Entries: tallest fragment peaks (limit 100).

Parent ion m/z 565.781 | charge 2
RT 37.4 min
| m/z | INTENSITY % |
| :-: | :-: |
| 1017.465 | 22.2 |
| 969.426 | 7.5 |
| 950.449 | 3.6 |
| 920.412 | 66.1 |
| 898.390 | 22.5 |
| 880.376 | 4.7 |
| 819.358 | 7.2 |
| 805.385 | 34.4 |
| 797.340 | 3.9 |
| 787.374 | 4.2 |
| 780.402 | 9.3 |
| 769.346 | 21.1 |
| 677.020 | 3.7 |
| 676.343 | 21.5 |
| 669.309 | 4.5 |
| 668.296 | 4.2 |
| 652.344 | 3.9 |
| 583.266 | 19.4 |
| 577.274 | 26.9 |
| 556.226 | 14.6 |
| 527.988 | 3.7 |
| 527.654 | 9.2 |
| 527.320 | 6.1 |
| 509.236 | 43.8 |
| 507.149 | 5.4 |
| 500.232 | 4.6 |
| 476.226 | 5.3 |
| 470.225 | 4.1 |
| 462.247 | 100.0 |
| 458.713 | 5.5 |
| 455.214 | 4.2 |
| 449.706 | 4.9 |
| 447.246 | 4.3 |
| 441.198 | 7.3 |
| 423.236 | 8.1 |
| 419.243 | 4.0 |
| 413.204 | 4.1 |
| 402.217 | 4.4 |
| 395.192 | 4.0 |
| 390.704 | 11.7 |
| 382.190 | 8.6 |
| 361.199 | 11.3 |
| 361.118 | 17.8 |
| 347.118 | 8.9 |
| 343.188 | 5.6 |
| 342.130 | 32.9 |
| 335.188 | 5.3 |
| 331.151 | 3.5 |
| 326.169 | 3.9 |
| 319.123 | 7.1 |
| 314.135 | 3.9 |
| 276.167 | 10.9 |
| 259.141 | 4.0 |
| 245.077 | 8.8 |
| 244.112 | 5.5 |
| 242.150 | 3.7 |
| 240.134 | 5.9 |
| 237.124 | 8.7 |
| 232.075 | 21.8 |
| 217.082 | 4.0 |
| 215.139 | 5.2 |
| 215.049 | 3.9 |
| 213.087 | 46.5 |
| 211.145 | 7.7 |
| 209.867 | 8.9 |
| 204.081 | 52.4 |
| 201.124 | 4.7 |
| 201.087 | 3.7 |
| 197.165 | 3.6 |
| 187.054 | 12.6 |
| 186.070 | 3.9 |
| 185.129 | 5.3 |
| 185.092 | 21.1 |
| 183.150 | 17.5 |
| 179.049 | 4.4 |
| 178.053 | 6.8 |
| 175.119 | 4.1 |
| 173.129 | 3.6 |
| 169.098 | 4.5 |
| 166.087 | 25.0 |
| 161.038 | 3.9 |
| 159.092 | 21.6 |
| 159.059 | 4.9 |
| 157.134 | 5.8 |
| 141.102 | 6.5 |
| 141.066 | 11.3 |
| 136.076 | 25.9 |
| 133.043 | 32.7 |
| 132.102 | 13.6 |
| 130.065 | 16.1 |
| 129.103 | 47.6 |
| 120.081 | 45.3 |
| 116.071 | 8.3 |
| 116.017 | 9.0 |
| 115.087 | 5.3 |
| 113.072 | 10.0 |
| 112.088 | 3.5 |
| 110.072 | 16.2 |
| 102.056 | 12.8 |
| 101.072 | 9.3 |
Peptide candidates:
1. LPDEVDWRT, probability 99%
Modified residues: none | Elemental formula: C50H75N13O17 | Calculated mass: 1129.5404 Da | Bond coverage: 7 of 8 | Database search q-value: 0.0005 | Measured neutral mass: 1129.547 Da | Specificity: one end was not made by the enzyme | Stretches of unproven order: R8-T9
Explained peaks:
y2	276.167
y3	462.247
y4	577.274
y5	676.343
y6	805.385
y7	920.412
y8	1017.465
y8 2+	509.236
b2	211.145
b3	326.169
b4	455.214
b6	669.309
y1-H2O	102.056
y2-NH3	259.141
y6-H2O	787.374
y8-H2O 2+	500.232
a2	183.150
internal PDE	342.130
internal PDEV	441.198
internal PDEVD	556.226
imm. R-NH3	112.088
imm. W	159.092

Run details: The sample was obtained from Macrostomum lignano. Sample conditions: strain: DV1; material: tail tissue; extract: deglycosylated. The proteins were cleaved with Lys-N. The fragmentation method was HCD, and the measurements were made on Q Exactive.